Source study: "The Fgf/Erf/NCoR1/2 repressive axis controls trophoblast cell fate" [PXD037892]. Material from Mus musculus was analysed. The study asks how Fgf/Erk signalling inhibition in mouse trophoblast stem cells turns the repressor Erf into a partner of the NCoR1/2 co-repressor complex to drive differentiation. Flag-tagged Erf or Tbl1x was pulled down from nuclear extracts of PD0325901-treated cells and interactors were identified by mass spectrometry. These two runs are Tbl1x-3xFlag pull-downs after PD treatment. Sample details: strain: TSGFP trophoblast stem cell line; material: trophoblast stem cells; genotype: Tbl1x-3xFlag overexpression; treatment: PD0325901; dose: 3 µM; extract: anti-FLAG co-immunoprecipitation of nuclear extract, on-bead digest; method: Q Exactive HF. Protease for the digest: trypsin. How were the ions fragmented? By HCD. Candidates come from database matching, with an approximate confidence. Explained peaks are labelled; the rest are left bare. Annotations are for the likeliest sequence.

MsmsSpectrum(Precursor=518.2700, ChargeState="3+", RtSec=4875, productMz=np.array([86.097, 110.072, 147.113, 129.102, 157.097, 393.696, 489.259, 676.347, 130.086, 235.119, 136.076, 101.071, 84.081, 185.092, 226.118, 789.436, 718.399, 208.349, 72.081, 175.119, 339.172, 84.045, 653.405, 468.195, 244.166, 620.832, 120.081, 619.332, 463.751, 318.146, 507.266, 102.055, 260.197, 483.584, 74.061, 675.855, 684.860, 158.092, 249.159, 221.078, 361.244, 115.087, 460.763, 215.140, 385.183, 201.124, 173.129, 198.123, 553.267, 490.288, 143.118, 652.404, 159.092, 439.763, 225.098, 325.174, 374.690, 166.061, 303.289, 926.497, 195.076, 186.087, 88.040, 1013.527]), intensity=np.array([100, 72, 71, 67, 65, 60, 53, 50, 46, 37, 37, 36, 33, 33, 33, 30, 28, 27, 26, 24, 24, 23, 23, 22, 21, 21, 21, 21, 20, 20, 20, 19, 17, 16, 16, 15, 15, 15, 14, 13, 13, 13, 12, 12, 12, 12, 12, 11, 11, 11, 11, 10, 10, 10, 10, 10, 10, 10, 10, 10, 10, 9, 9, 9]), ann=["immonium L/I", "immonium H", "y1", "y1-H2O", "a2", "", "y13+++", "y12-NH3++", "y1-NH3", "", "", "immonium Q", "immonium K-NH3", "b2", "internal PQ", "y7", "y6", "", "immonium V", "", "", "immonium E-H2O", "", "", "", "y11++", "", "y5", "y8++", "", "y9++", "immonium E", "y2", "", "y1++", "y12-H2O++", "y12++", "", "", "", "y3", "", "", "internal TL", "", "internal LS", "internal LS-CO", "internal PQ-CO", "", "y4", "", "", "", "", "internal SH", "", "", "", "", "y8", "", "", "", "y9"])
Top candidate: SPQNLSHAVEETLK
Confidence: 0.99
Mods: none
Precursor error: -0.7 ppm
Share of listed intensity explained: 66%
Bonds covered: 12 of 13
From protein: Symplekin (Sympk, Q3U2B5)
Measured neutral mass: 1551.788 Da